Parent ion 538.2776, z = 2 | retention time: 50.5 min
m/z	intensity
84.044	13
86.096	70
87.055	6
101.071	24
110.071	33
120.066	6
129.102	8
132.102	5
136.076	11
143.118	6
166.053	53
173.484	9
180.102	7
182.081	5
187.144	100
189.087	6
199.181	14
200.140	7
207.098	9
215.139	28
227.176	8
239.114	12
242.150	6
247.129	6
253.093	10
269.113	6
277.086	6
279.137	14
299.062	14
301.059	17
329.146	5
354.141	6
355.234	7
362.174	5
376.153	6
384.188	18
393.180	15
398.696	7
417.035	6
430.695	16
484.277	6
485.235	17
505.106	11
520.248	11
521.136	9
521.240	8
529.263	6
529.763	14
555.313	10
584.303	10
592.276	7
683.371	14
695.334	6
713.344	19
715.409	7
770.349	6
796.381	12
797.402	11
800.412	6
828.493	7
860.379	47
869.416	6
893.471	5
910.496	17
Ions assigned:
y1	166.053
y2	279.137
y3	393.180
y4	521.240
y5	592.276
b2	227.176
b3	355.234
b4	484.277
b5	555.313
b6	683.371
b8	910.496
y3-NH3	376.153
b8-NH3	893.471
a2	199.181
precursor-NH3^2	529.763
int(QEA)	329.146
immonium E-H2O	84.044
immonium L/I	86.096
immonium N	87.055
immonium Q	101.071
Assignment: ILQEAQNLM[+15.9949] (prob. 0.99)
Modified residues: oxidation on M9
Mass error: +2.5 ppm
Bond coverage: 7 of 8
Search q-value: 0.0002
Organism: Homo sapiens
Measured neutral mass: 1074.541 Da
Probable second peptide in the scan: TLM[+15.9949]VEHTDI, charge 2, m/z 537.76; its peaks: y1 132.102, b2 215.139, y2 247.129, b3 362.174, y4 485.235, y6 713.344, y7 860.379

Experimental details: The biological material was derived from Homo sapiens. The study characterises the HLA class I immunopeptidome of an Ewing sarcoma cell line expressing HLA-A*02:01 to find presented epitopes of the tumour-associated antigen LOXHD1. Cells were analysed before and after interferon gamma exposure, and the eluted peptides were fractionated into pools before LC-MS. Recorded for this sample: run type: fraction series; strain: SK-N-MC expressing HLA-A*02:01; material: cells; health: Ewing sarcoma; treatment: interferon gamma; dose: 100 IU/mL; time: 24 h; extract: HLA class I peptides (bb7.2 immunoprecipitation); fraction: 2. No protease digestion was performed before the peptides were measured. Measured on Orbitrap Fusion (HCD).